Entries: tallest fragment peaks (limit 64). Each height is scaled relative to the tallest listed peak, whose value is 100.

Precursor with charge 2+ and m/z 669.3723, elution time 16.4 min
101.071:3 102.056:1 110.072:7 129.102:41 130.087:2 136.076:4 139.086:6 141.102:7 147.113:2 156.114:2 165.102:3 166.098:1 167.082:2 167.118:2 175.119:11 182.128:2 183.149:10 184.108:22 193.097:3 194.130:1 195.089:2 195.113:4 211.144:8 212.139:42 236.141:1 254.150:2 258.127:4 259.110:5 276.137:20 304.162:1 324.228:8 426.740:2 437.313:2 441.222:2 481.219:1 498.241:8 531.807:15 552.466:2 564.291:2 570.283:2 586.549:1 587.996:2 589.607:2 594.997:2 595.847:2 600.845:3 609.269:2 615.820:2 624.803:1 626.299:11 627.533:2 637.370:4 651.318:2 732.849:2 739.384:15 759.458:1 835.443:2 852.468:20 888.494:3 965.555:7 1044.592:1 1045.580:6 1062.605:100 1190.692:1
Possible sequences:
1) M[+15.9949]KPILLQGHER (confidence 0.99)
Modifications: oxidation on M1 | Molecular formula: C58H100N18O16S | Precursor error: +1.1 ppm | Intensity explained: 70% | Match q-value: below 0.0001 | From protein: Eukaryotic translation initiation factor 3 subunit I (EIF3I, Q13347) | Position in protein: 1-11 | Neutral mass: 1336.730 Da | Order not shown by the fragments: none
Peaks accounted for:
101.071 Q immonium
102.056 E immonium
110.072 H immonium
175.119 y1
183.149 int PI-CO
195.089 int GH
211.144 int PI
212.139 b2-CH4SO
258.127 b2-H2O
259.110 b2-NH3
276.137 b2
304.162 y2
324.228 int PIL
426.740 y7++
437.313 int PILL
441.222 y3
481.219 y4-NH3
498.241 y4
531.807 y9++
609.269 y5-NH3
626.299 y5
637.370 precursor-CH4SO++
739.384 y6
835.443 y7-NH3
852.468 y7
965.555 y8
1044.592 y9-H2O
1045.580 y9-NH3
1062.605 y9
1190.692 y10

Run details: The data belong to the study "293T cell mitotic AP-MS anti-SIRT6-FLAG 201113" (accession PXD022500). The sample was sourced from Homo sapiens. The sample: strain: HEK293T; material: cells; treatment: paclitaxel (mitotic arrest); time: mitosis; medium: DMEM with 10% fetal bovine serum; extract: anti-FLAG immunoprecipitation, in-gel digest. Digest: trypsin. The measurements used Q Exactive HF as the mass spectrometer and HCD for fragmentation.